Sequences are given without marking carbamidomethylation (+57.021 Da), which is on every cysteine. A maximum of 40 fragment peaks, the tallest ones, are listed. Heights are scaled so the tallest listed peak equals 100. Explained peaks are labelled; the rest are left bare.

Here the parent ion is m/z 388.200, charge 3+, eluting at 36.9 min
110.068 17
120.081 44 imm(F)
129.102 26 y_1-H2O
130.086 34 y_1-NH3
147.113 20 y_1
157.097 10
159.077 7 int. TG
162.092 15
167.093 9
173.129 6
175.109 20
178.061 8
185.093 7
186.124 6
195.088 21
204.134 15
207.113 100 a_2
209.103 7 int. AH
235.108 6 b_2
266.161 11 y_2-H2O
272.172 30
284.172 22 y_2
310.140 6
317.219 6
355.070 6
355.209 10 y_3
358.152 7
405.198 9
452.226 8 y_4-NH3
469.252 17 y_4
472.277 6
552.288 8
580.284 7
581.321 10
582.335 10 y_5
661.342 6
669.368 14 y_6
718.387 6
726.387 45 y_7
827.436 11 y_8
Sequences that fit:
  SFTTGSLNAHK (prob. 0.99)
Mods: none; Formula: C50H79N15O17; Matched intensity: 62%; Backbone bonds with an ion: 9 of 10; Protein: Dipeptidyl peptidase 3 (g.39086, A0A1B6EWL7); Location: 86-96; Observed mass: 1161.578 Da

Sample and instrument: Sample conditions: organism: Cuerna striata; material: spermatostyles (pooled from several males); extract: SDS-PAGE gel slice, in-gel tryptic digest; fraction: gel slice 2. The digest was prepared with trypsin. Instrument = Orbitrap Fusion Lumos.